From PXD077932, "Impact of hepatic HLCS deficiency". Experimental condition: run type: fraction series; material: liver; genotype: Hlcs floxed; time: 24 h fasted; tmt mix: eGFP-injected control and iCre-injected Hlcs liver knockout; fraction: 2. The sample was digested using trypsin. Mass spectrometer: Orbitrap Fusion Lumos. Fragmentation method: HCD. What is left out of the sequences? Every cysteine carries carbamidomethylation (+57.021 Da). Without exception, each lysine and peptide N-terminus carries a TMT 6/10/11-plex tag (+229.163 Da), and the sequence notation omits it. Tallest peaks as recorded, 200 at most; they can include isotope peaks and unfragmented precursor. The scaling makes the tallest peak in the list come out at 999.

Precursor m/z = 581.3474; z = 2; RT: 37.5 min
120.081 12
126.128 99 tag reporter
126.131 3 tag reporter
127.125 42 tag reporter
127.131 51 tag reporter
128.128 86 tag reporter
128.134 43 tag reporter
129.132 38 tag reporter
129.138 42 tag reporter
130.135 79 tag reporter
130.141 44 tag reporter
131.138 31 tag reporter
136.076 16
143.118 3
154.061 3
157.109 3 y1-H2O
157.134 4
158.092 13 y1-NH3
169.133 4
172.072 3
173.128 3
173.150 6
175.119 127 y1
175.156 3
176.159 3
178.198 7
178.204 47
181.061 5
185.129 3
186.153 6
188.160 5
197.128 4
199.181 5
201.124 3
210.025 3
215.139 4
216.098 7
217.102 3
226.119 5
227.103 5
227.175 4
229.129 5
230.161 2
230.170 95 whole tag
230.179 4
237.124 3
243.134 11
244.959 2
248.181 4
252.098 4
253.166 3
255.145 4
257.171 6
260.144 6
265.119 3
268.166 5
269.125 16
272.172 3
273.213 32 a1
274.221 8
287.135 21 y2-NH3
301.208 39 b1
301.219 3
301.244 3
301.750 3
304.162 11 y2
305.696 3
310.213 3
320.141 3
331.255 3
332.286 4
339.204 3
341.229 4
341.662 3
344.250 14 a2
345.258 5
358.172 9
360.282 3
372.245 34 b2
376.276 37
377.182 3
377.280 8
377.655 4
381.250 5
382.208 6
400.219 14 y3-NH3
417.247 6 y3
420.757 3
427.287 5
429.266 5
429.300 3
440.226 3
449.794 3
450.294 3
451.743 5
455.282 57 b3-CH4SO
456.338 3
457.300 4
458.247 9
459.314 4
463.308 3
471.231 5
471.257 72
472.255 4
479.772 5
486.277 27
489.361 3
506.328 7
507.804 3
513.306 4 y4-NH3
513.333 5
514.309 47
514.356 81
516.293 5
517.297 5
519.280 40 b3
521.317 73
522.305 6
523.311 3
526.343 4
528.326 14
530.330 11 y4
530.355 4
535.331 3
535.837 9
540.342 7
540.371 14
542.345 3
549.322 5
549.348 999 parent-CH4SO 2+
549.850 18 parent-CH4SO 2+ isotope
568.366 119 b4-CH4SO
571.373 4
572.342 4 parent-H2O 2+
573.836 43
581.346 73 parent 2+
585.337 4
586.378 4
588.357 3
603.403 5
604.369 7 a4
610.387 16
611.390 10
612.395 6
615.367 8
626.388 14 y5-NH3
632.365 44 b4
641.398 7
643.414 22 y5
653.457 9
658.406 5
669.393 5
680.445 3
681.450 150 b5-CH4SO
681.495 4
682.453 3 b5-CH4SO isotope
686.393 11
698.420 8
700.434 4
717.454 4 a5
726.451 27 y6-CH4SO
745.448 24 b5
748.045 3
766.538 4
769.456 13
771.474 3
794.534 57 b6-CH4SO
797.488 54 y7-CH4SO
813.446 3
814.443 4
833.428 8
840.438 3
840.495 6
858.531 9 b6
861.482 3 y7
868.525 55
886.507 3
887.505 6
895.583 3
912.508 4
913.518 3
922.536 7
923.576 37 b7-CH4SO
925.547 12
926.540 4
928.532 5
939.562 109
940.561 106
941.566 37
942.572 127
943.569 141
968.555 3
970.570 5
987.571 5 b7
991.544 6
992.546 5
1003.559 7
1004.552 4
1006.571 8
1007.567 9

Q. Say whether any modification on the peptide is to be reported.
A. Yes. Mods: oxidation on M3.

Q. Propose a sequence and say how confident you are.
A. AAM(+15.99)ILLER
Estimated probability: 99%

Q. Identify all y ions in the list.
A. y1, y2, y3, y4, y5 and y7.